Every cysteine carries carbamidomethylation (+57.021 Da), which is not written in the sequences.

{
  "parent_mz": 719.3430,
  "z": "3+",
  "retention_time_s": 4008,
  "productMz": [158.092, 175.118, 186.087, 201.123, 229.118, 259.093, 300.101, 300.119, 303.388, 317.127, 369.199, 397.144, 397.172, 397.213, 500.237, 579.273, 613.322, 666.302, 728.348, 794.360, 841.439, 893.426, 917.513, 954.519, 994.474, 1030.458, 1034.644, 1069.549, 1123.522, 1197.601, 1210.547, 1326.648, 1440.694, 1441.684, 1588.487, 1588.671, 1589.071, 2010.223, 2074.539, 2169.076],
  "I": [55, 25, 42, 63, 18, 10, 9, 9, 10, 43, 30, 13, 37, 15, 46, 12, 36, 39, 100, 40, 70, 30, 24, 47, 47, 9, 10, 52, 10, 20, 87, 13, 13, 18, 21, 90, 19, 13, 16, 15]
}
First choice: NAMAGLGTNEQDLIDIMGHR
How sure: 0.99
Other possibilities: none
Molecular formula: C88H146N28O31S2
Calculated mass: 2155.0150 Da
Share of listed intensity explained: 47%
Bond coverage: 13 of 19
Protein: Annexin (G4VI62)
Location: 37-56
Species: Schistosoma mansoni
Order taken from the database: N1-A2, A4-T8, G18-H19
Labelled peaks: y6 728.35, y7 841.44, a2 158.09, y9 1069.55, y8 954.52, y4 500.24, b3 317.13, b2 186.09, y5 613.32, y3 369.20, y1 175.12, y10 1197.60, y11 1326.65, y12 1440.69, b3-NH3 300.10
Apparently also in the isolation window: DISETVQSMWSR/2 at m/z 719.83, with b2 229.12, y4 579.27, y5 666.30, y6 794.36, y7 893.43, y8 994.47, y9 1123.52, y10 1210.55

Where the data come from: Source organism: Schistosoma mansoni. Experimental condition: material: esophageal fragment of adult worm; time: adult, 45 days after mouse infection. The digestion used trypsin. Mass spectrometer: Q Exactive HF.